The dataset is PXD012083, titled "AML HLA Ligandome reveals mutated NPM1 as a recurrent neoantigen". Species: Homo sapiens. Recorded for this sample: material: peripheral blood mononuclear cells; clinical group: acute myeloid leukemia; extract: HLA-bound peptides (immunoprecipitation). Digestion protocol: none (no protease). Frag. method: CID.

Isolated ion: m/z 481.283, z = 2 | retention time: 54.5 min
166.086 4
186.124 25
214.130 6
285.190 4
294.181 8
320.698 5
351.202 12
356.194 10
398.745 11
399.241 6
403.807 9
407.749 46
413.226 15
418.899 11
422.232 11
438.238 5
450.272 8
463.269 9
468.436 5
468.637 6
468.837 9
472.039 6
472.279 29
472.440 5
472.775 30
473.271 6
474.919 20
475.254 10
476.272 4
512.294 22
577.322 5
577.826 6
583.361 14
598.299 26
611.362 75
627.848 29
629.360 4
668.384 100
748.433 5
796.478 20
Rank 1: GRIGQVGKF
Confidence in the match: firm, 99%
Other possibilities: none found
Chemical formula: C43H72N14O11; Backbone bonds with an ion: 5 of 8; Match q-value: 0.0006; Protein: 40S small subunit processome assembly factor 1 (FSAF1, Q8NDD1); Taxon: Homo sapiens
Labelled peaks: 166.086 [y1]; 294.181 [y2]; 351.202 [y3]; 450.272 [y4]; 748.433 [y7]; 214.130 [b2]; 512.294 [b5]; 611.362 [b6]; 668.384 [b7]; 796.478 [b8]; 398.745 [b8^2+]; 472.279 [prec-H2O^2+]; 186.124 [int GK]; 285.190 [int VGK]